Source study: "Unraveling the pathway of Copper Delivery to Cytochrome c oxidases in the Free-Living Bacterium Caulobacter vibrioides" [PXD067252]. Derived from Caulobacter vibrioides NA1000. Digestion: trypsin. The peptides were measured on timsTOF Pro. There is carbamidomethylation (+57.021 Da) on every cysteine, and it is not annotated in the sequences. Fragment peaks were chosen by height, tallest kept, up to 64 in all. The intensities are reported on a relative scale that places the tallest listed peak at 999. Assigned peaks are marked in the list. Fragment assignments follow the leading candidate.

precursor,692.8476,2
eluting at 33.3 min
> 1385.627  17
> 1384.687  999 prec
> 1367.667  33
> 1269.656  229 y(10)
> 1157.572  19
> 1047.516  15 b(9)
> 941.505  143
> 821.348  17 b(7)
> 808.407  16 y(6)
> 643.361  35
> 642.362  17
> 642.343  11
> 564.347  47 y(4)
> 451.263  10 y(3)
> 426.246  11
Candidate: DGTFREDLLYR, secure
Elemental formula: C61H93N17O20
Theoretical neutral mass: 1383.6783 Da
Bonds covered: 5 of 10
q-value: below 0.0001
Neutral mass: 1383.681 Da
Order taken from the database: G2-R5, E6-D7, Y10-R11